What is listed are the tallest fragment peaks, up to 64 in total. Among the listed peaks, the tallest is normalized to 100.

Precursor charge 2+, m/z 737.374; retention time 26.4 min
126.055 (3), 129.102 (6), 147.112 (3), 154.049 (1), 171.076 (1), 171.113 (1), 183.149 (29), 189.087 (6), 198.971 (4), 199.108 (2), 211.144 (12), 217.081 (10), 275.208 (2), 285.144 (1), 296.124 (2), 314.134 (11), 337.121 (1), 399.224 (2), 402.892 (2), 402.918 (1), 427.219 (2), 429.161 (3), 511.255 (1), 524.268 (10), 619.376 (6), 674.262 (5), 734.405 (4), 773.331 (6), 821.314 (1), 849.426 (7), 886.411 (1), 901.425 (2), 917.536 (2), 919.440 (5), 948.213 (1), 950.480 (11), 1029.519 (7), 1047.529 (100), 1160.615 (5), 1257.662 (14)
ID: SEPLPTDDSSAVKK (confidence 99%)
Formula: C62H104N16O25 | Share of listed intensity explained: 87% | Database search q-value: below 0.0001
Fragment matches: 129.102 is y1-H2O; 147.112 is y1; 171.113 is internal AV; 183.149 is internal PL-CO; 189.087 is a2; 199.108 is internal PT; 211.144 is internal PL; 217.081 is b2; 275.208 is y2; 296.124 is b3-H2O; 314.134 is b3; 399.224 is a4; 427.219 is b4; 429.161 is internal PTDD; 524.268 is b5; 619.376 is y6; 734.405 is y7; 849.426 is y8; 950.480 is y9; 1029.519 is y10-H2O; 1047.529 is y10; 1160.615 is y11; 1257.662 is y12

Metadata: The sample comes from Schistosoma mansoni. Recorded for this sample: material: esophageal fragment of adult worm; time: adult, 45 days after mouse infection. Proteins were proteolysed with trypsin. Measured on Q Exactive HF.